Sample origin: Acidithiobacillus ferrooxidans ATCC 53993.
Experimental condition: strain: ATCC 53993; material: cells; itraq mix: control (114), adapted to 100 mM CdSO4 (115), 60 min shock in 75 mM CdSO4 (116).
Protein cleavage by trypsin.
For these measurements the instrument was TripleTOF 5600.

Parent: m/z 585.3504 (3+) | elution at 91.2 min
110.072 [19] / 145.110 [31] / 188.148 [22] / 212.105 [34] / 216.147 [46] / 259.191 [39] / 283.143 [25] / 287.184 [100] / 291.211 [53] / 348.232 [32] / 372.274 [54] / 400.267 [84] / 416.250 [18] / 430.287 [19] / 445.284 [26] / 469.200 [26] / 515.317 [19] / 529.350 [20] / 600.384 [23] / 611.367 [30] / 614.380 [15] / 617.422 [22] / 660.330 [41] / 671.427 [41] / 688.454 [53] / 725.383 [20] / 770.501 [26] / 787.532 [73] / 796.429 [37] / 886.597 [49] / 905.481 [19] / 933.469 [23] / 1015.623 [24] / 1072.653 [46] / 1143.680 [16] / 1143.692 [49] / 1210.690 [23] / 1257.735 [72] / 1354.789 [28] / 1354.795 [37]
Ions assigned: 291.211: y1 +K[iTRAQ4plex]; 617.422: y4 +AVR; 688.454: y5 +A; 787.532: y6 +V; 886.597: y7 +V; 1015.623: y8 +E; 1072.653: y9 +G; 1143.692: y10 +A; 1257.735: y11 +N; 1354.795: y12 +P; 216.147: b1 +[iTRAQ4plex]-A; 287.184: b2 +A; 400.267: b3 +I; 611.367: b5 +PN; 430.287: y2-NH3; 529.350: y3-NH3; 600.384: y4-NH3; 671.427: y5-NH3; 770.501: y6-NH3; 188.148: a1; 259.191: a2; 372.274: a3; 212.105: internal PN; 283.143: internal PNA; 145.110: tag ion
Candidate sequences:
1. [iTRAQ4plex]-AAIPNAGEVVAAVRK[iTRAQ4plex] [99%]
Formula: C72[13C]6H136N22[15N]2O21 | Monoisotopic mass: 1753.0454 Da | Precursor error: -9.1 ppm | Share of listed intensity explained: 75% | Taxon: Acidithiobacillus ferrooxidans | Precursor neutral mass: 1753.029 Da | Stretches of unproven order: A12-R14